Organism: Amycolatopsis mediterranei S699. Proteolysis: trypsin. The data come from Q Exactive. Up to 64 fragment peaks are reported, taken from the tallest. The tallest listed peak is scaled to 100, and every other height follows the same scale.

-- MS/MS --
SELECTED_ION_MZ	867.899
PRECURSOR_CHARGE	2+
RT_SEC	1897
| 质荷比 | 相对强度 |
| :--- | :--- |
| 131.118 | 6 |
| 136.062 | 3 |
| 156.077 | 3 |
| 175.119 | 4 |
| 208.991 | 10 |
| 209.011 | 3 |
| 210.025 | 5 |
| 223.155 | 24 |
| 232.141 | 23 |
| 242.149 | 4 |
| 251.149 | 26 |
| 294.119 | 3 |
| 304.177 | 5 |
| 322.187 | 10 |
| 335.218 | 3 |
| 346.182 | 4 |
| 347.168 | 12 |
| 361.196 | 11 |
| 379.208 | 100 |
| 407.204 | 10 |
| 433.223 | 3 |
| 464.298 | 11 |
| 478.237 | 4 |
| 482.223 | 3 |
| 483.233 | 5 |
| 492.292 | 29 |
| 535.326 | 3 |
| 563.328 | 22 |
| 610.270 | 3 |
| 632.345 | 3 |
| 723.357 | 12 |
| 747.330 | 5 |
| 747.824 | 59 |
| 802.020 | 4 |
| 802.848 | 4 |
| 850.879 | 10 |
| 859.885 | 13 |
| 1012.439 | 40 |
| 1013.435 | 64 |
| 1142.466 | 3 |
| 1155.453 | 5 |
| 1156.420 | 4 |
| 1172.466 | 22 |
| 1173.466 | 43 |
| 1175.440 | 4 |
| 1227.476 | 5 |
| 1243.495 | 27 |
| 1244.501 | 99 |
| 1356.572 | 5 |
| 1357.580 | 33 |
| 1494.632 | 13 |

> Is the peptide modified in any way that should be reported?
Yes, it is modified: carbamidomethylation on C6 and carbamidomethylation on C9.

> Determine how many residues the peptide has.
It has 15 residues.

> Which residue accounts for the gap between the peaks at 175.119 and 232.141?
Delta = 57.022; match: glycine (G) (residue mass 57.021).

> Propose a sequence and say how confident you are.
LQHIAC[+57.0215]PSC[+57.0215]GQHNGR
Match confidence: 99%

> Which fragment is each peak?
m/z 175.119: y1
m/z 232.141: y2
m/z 346.182: y3
m/z 1012.439: y9
m/z 1172.466: y10
m/z 1243.495: y11
m/z 1356.572: y12
m/z 747.330: y13++
m/z 242.149: b2
m/z 379.208: b3
m/z 492.292: b4
m/z 563.328: b5
m/z 723.357: b6
m/z 1155.453: y10-NH3
m/z 802.848: y14-NH3++
m/z 361.196: b3-H2O
m/z 464.298: a4
m/z 322.187: int HIA

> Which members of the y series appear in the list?
y1, y2, y3, y9, y10, y11, y12 and y13.